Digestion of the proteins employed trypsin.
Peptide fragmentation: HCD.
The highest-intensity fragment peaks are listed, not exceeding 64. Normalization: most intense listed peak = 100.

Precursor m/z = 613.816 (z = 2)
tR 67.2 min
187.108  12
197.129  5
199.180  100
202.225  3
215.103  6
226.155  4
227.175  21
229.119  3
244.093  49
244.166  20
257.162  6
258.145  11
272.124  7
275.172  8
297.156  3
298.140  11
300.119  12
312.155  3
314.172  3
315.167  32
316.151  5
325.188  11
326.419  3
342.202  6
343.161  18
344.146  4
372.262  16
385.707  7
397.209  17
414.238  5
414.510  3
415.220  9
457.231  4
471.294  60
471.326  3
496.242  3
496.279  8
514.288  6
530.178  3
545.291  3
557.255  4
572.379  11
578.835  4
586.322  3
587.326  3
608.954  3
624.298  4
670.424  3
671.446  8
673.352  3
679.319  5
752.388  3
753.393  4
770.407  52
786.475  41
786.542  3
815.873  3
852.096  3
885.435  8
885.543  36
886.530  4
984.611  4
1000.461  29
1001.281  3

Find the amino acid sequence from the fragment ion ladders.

Precursor: m/z 613.816; charge: 2+; neutral mass: 1225.617 Da.

y series from the C-terminal end, starting value H2O + H+ (19.018):
y2 275.172: +256.154 = possibly K + Q (order not shown)
y4 471.294: +196.122 = possibly P + V (order not shown)
y5 586.322: +115.028 = D
y6 673.352: +87.030 = S
y7 770.407: +97.055 = P
y8 885.435: +115.028 = D
y9 1000.461: +115.026 = D
From the end of the y ladder to the whole peptide (MH+): 226.16 = a gap consistent with L/I + L/I

Here is the b series, read from the N-terminus and starting from a proton (1.007):
b2 227.175: +226.168 = a gap consistent with L/I + L/I
b3 342.202: +115.027 = D
b4 457.231: +115.029 = D

Together the steps give [226.168 Da]DDPSD[196.122 Da][256.154 Da], with each open stretch written as its mass.

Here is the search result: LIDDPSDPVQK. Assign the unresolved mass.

226.168 Da is LI, whose residues add up to 226.168.
196.122 Da is PV, whose residues add up to 196.121.
256.154 Da is QK, whose residues add up to 256.154.
Calculated mass 1225.619 Da; observed 1225.617 Da.

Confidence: near certain, 99%
Peaks accounted for: 275.172 y2, 471.294 y4, 586.322 y5, 673.352 y6, 770.407 y7, 385.707 y7^2, 885.435 y8, 1000.461 y9, 227.175 b2, 342.202 b3, 457.231 b4, 257.162 y2-H2O, 258.145 y2-NH3, 199.180 a2, 197.129 PV internal, 229.119 ID internal, 300.119 DPS internal, 312.155 DPV internal, 325.188 PVQ internal, 344.146 IDD internal, 496.242 PSDPV internal, 624.298 PSDPVQ internal
Likely also present: AGDVVDVTVKPK, 2+, precursor 614.35. Ions: 244.093 b3, 244.166 y2, 343.161 b4, 372.262 y3, 557.255 b6, 572.379 y5, 671.446 y6, 786.475 y7, 885.543 y8, 984.611 y9